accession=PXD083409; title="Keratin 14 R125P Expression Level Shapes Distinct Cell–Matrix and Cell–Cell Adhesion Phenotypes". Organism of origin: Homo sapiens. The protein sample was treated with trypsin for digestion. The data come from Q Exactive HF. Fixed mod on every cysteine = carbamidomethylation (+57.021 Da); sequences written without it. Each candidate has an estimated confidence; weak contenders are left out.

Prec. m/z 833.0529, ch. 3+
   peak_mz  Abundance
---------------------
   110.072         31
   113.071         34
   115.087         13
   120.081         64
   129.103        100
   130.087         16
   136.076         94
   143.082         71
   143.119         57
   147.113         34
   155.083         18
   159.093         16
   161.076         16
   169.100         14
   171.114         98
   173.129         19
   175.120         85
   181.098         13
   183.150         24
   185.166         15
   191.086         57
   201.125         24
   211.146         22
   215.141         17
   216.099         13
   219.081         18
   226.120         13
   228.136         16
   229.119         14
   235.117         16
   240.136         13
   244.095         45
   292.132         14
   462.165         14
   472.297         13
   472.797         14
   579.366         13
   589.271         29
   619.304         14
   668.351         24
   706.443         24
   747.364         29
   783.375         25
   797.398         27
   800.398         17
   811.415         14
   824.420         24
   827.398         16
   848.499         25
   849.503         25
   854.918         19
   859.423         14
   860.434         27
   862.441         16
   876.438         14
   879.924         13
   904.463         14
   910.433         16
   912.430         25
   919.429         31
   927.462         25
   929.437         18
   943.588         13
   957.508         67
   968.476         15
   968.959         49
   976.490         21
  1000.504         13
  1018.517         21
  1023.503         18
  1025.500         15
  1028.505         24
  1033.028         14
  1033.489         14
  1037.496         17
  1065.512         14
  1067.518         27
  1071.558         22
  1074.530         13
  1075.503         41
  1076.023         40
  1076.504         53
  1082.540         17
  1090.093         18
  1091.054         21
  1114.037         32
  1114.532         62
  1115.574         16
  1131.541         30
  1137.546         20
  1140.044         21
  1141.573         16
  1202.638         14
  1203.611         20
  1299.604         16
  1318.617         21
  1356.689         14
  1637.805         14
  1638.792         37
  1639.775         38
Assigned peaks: 175.12 = y1+, 668.35 = y5+, 783.38 = y6+, 912.43 = y7+, 1075.50 = y8+, 1318.62 = y10+, 797.40 = y12++, 854.92 = y13++, 919.43 = y14++, 968.96 = y15++, 1018.52 = y16++, 1076.02 = y17++, 1140.04 = y18++, 219.08 = b2+, 462.17 = b4+, 910.43 = y14-H2O++, 1067.52 = y17-NH3++, 1131.54 = y18-NH3++, 191.09 = a2+, 110.07 = immonium H, 120.08 = immonium F, 136.08 = immonium Y, 1076.50 = y8+ M+1
Interpretation: SMQDVVEDFKN(deam)KYEDEINHR
How sure: 98%
Runners-up: none
Theoretical neutral mass: 2496.1227 Da
Precursor error: +5.7 ppm
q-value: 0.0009
Species: Homo sapiens
Measured neutral mass: 2496.137 Da
Residues the ladder does not order: S1-M2, F9-K10, N11-K12, E16-H19